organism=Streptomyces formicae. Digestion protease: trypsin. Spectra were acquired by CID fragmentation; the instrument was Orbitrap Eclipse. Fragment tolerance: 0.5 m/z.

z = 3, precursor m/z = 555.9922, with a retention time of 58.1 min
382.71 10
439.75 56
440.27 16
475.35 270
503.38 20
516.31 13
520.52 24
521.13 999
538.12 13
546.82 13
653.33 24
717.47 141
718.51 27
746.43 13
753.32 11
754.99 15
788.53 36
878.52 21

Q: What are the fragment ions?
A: y4 (516.31); y5 +H (653.33); y7 +PQ (878.52); y7++ (439.75); b2 +[TMTpro]-VV (503.38); b4 +VD (717.47); b5 +A (788.53); a2 or y8++ (475.35); b4 isotope (718.51)

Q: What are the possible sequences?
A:
1) [TMTpro]-VVVDAPQHELVR - 0.99

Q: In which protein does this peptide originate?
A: Nucleoside phosphorylase domain-containing protein (KY5_7138, A0A291QKW7), residues 173 to 184.

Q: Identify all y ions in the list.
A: y4, y5 and y7.